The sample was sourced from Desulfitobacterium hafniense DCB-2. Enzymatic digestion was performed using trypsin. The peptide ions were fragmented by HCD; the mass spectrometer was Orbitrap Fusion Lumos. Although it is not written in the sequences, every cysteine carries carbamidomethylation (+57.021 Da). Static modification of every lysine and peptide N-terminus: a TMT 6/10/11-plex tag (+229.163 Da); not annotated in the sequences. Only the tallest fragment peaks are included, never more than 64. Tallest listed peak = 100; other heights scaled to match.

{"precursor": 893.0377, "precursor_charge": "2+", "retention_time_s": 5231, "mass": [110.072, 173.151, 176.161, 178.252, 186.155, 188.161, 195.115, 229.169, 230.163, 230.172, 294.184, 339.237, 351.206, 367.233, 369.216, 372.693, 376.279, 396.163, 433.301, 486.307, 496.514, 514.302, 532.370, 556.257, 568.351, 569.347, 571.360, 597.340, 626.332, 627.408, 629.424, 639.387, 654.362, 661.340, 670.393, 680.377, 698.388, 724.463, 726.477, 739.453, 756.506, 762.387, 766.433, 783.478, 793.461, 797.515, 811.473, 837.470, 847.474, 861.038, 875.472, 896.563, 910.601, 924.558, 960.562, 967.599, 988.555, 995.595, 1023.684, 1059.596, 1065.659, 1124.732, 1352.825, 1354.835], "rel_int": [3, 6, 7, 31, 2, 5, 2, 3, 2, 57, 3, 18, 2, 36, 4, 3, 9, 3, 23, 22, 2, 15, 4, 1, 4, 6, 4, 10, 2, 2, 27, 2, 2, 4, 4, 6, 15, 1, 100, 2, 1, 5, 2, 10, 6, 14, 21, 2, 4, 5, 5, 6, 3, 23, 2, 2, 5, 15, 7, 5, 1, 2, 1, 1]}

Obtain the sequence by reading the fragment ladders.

The 2+ precursor at m/z 893.0377 corresponds to a neutral mass of 1784.061 Da.

The y series goes from the C-terminus, and its starting value is water plus a proton (19.018):
y1 376.279: +357.261 = K(+229.16)
y2 433.301: +57.022 = G
y3 532.370: +99.069 = V
y4 629.424: +97.054 = P
y5 726.477: +97.053 = P
y6 797.515: +71.038 = A
y7 910.601: +113.086 = L/I
y8 1023.684: +113.083 = L/I
y9 1124.732: +101.048 = T
Gap from the last y ion to MH+: 660.34 = a stretch of undetermined residues

b ions: N-terminus first, starting mass one proton (1.007):
b1 367.233: +366.226 = H with the terminal +229.16
b2 514.302: +147.069 = F
b3 661.340: +147.038 = M(+15.99)
b4 762.387: +101.047 = T
b5 875.472: +113.085 = L/I
b6 988.555: +113.083 = L/I
b7 1059.596: +71.041 = A

With a calculated mass of 1784.042 Da, HFM(ox)TLLAPPVGK is the matched peptide. Caveat: nothing in these steps tells L from I.

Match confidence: 99%
Identified fragments: 376.279 y1, 433.301 y2, 532.370 y3, 629.424 y4, 726.477 y5, 797.515 y6, 910.601 y7, 1023.684 y8, 1124.732 y9, 367.233 b1, 514.302 b2, 661.340 b3, 762.387 b4, 875.472 b5, 988.555 b6, 1059.596 b7, 1354.835 y11-CH4SO, 597.340 b3-CH4SO, 698.388 b4-CH4SO, 811.473 b5-CH4SO, 924.558 b6-CH4SO, 995.595 b7-CH4SO, 339.237 a1, 486.307 a2, 847.474 a5, 960.562 a6, 861.038 prec-CH4SO++, 195.115 int. PP, 294.184 int. PPV, 351.206 int. PPVG, 396.163 int. FM(ox)T, 110.072 imm. H, 230.172 cleaved tag